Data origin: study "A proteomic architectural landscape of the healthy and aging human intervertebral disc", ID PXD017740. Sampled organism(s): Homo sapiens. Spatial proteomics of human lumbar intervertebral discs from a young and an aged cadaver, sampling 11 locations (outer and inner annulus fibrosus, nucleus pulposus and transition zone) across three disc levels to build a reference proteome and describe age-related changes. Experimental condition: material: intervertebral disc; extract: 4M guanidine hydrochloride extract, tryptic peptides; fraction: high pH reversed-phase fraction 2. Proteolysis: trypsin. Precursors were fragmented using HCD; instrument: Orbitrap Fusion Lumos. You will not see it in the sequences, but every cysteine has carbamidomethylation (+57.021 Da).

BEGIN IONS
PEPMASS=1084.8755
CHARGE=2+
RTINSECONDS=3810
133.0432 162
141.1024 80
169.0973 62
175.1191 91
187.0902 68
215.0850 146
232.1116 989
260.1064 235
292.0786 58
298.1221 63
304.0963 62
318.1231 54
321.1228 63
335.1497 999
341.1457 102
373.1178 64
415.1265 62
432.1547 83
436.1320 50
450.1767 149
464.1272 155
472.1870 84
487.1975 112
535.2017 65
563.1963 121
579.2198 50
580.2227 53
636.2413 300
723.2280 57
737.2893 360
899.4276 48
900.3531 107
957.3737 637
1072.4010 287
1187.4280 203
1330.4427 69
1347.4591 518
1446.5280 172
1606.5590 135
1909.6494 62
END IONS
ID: CVN[+0.9840]GMCVCDDGYTGEDCR (confidence 95%)
Elemental formula: C81H125N25O35S5; Theoretical neutral mass: 2167.7373 Da; Precursor error: -0.4 ppm; Explained intensity: 86%; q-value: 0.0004; Protein match: Tenascin (TNC, P24821); Location: 480-497; Residues the ladder does not order: C1-V2, N3-G4
Fragment assignments: 335.1497 y2+, 232.1116 a2+, 957.3737 y8+, 1347.4591 y11+, 737.2893 y6+, 636.2413 y5+, 1072.4010 y9+, 260.1064 b2+, 1187.4280 y10+, 1446.5280 y12+, 133.0432 a1+, 464.1272 N[+0.9840]GMC internal, 450.1767 y3+, 1606.5590 y13+, 563.1963 b5+, 900.3531 y7+, 175.1191 y1+, 432.1547 b4+, 1330.4427 y11-NH3+, 535.2017 a5+, 415.1265 b4-NH3+, 1909.6494 y16+, 304.0963 N[+0.9840]GM internal, 292.0786 MC internal, 723.2280 b6+, 318.1231 y2-NH3+, 579.2198 y4+